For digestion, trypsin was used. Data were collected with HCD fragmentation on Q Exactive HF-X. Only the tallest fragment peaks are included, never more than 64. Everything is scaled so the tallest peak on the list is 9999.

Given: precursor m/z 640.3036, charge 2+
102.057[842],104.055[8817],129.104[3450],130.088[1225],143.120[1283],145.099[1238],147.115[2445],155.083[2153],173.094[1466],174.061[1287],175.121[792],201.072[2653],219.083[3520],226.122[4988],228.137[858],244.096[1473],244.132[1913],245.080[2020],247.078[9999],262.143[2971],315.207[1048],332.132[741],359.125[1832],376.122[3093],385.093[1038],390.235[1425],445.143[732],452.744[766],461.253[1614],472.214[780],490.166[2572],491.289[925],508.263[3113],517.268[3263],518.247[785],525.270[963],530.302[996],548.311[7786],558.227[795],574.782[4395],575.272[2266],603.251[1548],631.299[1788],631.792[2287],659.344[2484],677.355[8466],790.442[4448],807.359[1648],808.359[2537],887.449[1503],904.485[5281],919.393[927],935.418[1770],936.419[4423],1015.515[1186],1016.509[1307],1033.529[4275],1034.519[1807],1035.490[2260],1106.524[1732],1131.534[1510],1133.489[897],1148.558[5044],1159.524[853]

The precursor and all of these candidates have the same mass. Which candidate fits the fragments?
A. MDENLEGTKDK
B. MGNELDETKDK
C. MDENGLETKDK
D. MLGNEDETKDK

A

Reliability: firm, 99%
Peak labels: 247.078: b2+, 104.055: imm. M, 677.355: y6+, 548.311: y5+, 904.485: y8+, 1148.558: y10+, 790.442: y7+, 574.782: y10++, 1033.529: y9+, 219.083: a2+, 129.104: y1-H2O+, 517.268: y9++, 508.263: y9-H2O++, 376.122: b3+, 262.143: y2+, 490.166: b4+, 659.344: y6-H2O+, 147.115: y1+, 631.792: parent-NH3++, 245.080: internal-DE, 244.132: y2-H2O+, 359.125: internal-DEN, 631.299: parent-H2O++, 603.251: b5+, 1131.534: y10-NH3+, 244.096: internal-EN, 390.235: y3+, 1016.509: y9-NH3+, 130.088: y1-NH3+, 1015.515: y9-H2O+, 530.302: y5-H2O+, 491.289: y4+, 1133.489: b10+, 228.137: internal-NL, 102.057: imm. E, 452.744: y8++